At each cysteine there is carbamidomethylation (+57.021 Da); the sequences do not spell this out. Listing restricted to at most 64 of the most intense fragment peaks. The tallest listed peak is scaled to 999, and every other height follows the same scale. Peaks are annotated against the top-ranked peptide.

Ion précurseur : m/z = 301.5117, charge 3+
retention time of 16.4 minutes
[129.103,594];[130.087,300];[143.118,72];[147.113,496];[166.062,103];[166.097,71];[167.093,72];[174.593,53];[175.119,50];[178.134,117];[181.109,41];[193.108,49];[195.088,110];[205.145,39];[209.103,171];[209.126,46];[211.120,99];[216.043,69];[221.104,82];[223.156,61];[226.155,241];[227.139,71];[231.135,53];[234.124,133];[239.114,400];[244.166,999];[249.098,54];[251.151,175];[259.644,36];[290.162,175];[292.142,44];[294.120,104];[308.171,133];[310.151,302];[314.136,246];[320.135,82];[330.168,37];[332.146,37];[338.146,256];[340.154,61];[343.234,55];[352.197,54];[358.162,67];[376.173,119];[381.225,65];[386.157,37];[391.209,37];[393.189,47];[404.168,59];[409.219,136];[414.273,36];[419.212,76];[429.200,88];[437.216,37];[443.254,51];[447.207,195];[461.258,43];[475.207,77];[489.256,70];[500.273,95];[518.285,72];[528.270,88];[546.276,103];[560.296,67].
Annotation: y1 (147.113), y2 (244.166), y3 (343.234), y4 (414.273), b2 (251.151), b3 (352.197), b4 (489.256), b5 (560.296), y1-H2O (129.103), y1-NH3 (130.087), y2-H2O (226.155), y2-NH3 (227.139), a2 (223.156), THA-H2O internal (292.142), HAV internal (308.171), THA internal (310.151), HTH-H2O internal (358.162), HTH internal (376.173), THAV internal (409.219), HTHA internal (447.207)
Assignment: LHTHAVPK (confidence 99%)
Calculated monoisotopic mass: 901.5134 Da; Precursor mass error: -0.1 ppm; Share of listed intensity explained: 52%; Cleavages seen: 6 of 7; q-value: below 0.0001; Protein match: Glutathione reductase (gor, B4EZ75); Taxon: Proteus mirabilis; Neutral mass: 901.513 Da; Residues whose order the peaks leave open: L1-H2

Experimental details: Species listed for the study: Candida albicans and Proteus mirabilis HI4320. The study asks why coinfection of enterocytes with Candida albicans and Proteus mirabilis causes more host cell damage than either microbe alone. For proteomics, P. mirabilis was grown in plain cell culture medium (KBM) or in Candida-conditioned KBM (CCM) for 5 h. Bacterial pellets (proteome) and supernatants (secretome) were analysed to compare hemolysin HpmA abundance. Sample details: strain: HI4320; medium: KBM cell culture medium; treatment: none (unconditioned medium); time: 5 h. enzyme=trypsin. Which instrument? Q Exactive HF.